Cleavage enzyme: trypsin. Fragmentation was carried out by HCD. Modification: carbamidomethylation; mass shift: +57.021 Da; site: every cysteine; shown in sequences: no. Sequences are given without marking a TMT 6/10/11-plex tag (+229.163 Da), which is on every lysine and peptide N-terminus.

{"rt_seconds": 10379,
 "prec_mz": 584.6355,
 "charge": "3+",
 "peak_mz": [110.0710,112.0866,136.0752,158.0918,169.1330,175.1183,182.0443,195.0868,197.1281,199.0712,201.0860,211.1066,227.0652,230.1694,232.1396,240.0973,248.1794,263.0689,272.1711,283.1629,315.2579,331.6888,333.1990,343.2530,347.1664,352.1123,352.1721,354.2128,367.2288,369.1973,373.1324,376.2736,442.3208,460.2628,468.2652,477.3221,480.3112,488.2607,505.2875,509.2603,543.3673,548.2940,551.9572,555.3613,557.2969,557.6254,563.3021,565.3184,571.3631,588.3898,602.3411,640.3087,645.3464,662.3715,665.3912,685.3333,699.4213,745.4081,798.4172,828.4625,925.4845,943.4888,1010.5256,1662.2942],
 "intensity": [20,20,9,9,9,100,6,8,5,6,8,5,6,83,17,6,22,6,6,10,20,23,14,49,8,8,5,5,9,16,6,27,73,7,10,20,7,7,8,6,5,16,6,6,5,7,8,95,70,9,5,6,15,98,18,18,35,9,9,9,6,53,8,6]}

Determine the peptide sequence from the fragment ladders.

With a charge of 3+, the precursor at m/z 584.6355 amounts to 1750.885 Da as a neutral molecule.

y series, read from the C-terminus, beginning at water plus a proton (19.018):
y1 175.1183: +156.1005 = R
y3 369.1973: +194.0790 = tentatively G + H, order unknown
y4 468.2652: +99.0679 = V
y5 565.3184: +97.0532 = P
y6 662.3715: +97.0531 = P
Gap between the last y ion and the whole peptide (MH+): 1089.52 = a gap (residues unknown)

Series: b; read from: N-terminus; start: a proton (1.007):
b1 343.2530: +342.2457 = L/I with the terminal +229.16
b2 442.3208: +99.0678 = V
b3 571.3631: +129.0423 = E
b4 699.4213: +128.0582 = Q
b5 828.4625: +129.0412 = E
b6 943.4888: +115.0263 = D

Joining the ladders at b 943.4888 and y 662.3715: 147.04 = M(+15.99)

What the steps support is LVEQEDM(+15.99)PPV<gap 194.0790>R; they leave the rest open. L = Leu or Ile.

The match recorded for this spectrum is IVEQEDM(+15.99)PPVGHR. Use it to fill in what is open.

Gap 194.0790 -> GH (194.080)
Peptide mass: 1750.888 Da (calculated).

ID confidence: firm
Peak assignments:
ion	m/z
y1	175.1183
y3	369.1973
y4	468.2652
y5	565.3184
y5++	283.1629
y6	662.3715
y6++	331.6888
b1	343.2530
b2	442.3208
b3	571.3631
b4	699.4213
b5	828.4625
b6	943.4888
y1-NH3	158.0918
y3-NH3	352.1721
y5-NH3	548.2940
y6-NH3	645.3464
y7-CH4SO	745.4081
b6-H2O	925.4845
a1	315.2579
a3	543.3673
prec-CH4SO+++	563.3021
internal-PV-CO	169.1330
internal-GH	195.0868
internal-PV	197.1281
internal-DM(+15.99)	263.0689
internal-QED	373.1324
internal-PPVGH	488.2607
imm. H	110.0710
imm. R-NH3	112.0866
cleaved tag	230.1694